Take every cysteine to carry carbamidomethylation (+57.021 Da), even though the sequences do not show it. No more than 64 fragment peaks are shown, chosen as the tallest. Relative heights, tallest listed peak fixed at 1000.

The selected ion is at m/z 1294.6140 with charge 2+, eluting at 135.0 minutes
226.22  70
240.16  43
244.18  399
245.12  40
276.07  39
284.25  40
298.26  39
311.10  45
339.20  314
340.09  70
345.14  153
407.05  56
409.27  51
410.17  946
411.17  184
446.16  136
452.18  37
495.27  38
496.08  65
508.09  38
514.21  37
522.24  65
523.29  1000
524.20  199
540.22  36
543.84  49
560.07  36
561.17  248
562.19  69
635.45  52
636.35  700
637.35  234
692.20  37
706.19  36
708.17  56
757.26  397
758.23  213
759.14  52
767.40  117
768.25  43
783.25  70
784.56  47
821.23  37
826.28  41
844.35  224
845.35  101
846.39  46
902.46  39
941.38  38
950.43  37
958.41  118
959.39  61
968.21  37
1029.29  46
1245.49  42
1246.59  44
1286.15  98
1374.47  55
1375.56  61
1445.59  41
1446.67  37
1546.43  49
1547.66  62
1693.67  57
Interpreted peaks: {"y2+": 244.18, "y3+": 345.14, "y4+": 446.16, "y5+": 561.17, "y7+": 757.26, "y8+": 844.35, "y9+": 958.41, "y12+": 1245.49, "y13+": 1374.47, "y14+": 1445.59, "y16+": 1693.67, "b2+": 240.16, "b3+": 339.20, "b4+": 410.17, "b5+": 523.29, "b6+": 636.35, "b7+": 767.40, "y9-NH3+": 941.38, "a3+": 311.10, "a5+": 495.27, "b4+ isotope": 411.17, "b5+ isotope": 524.20, "y5+ isotope": 562.19, "b6+ isotope": 637.35, "y7+ isotope": 758.23, "b7+ isotope": 768.25, "y8+ isotope": 845.35, "y9+ isotope": 959.39, "y14+ isotope": 1446.67}
Best hit: (pyro)-QQVALLMQM(ox)TAEESANSPVDTTPK
Probability: 0.85
Other contenders: (pyro)-QQVALLM(ox)QMTAEESANSPVDTTPK 0.15
PTMs: cyclisation to pyroglutamate on the N-terminus and oxidation on M9
Mass error: -0.4 ppm
Intensity explained: 78%
Bond coverage: 17 of 23
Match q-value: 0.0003
Protein: Ankyrin repeat domain-containing protein 11 (Ankrd11, E9Q4F7)
Protein positions: 115-138
Neutral mass: 2587.213 Da

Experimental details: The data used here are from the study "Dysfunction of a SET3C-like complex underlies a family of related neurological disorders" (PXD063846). The sample under study is from Mus musculus. The digest was prepared with trypsin. Acquired with HCD fragmentation. Fragment tolerance: 0.5 m/z.